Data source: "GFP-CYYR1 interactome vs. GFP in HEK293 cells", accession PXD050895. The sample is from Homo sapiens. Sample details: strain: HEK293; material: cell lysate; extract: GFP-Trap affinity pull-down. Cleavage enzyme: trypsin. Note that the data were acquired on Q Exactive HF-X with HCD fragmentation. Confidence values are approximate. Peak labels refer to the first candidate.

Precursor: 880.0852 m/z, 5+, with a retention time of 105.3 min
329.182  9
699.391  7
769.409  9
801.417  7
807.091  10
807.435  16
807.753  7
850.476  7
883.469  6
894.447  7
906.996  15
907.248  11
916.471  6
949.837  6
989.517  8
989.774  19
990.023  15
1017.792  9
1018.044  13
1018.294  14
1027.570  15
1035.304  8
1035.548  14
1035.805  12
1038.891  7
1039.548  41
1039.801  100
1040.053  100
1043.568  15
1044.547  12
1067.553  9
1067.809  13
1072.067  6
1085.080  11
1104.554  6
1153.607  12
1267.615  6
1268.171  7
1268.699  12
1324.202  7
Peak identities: 699.39 y12²⁺, 1027.57 y18²⁺, 1085.08 y19²⁺, 1153.61 y20²⁺, 769.41 y20³⁺, 807.09 y21³⁺, 1324.20 y23²⁺, 949.84 y25³⁺, 1043.57 y28³⁺, 329.18 b3
Match: LQSLTDDLRLLPALTVLDIHDNQLTSLPSAIRELENLQK
Certainty: 0.60